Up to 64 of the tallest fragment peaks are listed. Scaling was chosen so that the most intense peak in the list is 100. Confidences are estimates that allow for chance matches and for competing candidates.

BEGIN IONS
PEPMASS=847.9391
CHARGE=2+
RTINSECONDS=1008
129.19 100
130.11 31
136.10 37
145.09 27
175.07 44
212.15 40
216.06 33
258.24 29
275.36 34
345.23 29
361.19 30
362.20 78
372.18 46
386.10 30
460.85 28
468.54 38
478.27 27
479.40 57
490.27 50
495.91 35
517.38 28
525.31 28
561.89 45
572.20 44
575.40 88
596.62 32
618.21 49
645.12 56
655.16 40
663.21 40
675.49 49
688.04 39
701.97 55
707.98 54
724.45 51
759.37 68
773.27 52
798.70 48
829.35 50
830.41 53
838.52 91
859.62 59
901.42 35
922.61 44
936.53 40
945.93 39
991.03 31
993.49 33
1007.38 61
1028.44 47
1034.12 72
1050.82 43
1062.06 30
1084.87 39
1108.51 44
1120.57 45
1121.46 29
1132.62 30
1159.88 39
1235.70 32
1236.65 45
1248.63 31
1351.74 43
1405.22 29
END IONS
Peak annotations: {"136.10": "imm. Y", "212.15": "b2-H2O", "258.24": "y2-NH3", "275.36": "y2", "345.23": "b3", "362.20": "y3", "575.40": "y5", "759.37": "y7", "773.27": "b8", "922.61": "y8", "936.53": "b9", "993.49": "y9", "1007.38": "b10", "1120.57": "b11", "1121.46": "b11 13C"}
Call: KTDGSVNAYAINVSQK
How sure: almost certain, 99%
Close rivals: none close
Modified residues: none
Elemental formula: C72H119N21O26
Theoretical neutral mass: 1693.8635 Da
Precursor error: +0.1 ppm
Intensity explained: 25%
Cleavages seen: 8 of 15
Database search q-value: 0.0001
Protein: U4/U6.U5 small nuclear ribonucleoprotein 27 kDa protein (snrnp27, Q6GLZ8)
Species: Xenopus laevis

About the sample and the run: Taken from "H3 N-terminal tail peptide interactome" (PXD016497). The specimen is from Xenopus laevis. Sample details: material: egg extract; extract: biotinylated H3.3 N-terminal tail peptide pull-down, streptavidin beads. Proteins were proteolysed with trypsin. How were the spectra acquired? On Orbitrap Fusion, using HCD. Fragment masses are of low resolution, good to about 0.5 m/z.